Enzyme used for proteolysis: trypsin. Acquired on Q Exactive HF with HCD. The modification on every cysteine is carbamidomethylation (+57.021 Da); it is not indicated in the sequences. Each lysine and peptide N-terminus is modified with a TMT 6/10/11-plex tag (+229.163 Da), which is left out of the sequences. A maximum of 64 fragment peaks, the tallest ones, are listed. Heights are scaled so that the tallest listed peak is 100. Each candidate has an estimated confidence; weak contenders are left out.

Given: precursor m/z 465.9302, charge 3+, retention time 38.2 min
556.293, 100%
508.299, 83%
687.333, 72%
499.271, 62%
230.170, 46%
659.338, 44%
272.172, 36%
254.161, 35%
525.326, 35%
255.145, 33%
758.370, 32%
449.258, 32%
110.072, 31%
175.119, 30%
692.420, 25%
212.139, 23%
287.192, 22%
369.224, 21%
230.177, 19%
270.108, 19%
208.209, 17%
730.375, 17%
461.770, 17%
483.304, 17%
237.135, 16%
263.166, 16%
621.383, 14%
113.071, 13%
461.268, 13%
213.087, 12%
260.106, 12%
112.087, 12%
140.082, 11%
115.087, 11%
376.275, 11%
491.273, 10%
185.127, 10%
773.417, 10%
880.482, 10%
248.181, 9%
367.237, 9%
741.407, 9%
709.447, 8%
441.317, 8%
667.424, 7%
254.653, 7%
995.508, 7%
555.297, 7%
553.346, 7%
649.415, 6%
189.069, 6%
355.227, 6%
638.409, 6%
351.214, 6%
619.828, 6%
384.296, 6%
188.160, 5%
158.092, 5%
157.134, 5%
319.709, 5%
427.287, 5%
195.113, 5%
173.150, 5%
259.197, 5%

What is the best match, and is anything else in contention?
GPDGMALPRPR (prob. 0.99)

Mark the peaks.
556.293 = b4, 508.299 = y4-17, 687.333 = b5, 499.271 = b3, 230.170 = tag ion, 659.338 = a5, 272.172 = y2, 254.161 = y2-18, 525.326 = y4, 255.145 = y2-17, 758.370 = b6, 449.258 = y8(2+), 175.119 = y1, 692.420 = y6-17, 287.192 = b1, 270.108 = int(PDG), 730.375 = a6, 263.166 = y4(2+), 621.383 = y5-17, 213.087 = int(PD), 260.106 = int(GMA), 112.087 = imm(R-17), 185.127 = int(AL), 880.482 = y8-17, 709.447 = y6, 254.653 = y4-17(2+), 995.508 = y9-17, 555.297 = y10(2+), 189.069 = int(GM), 355.227 = y6(2+), 638.409 = y5, 351.214 = int(PRP), 158.092 = y1-17, 157.134 = int(AL-28), 319.709 = y5(2+), 259.197 = a1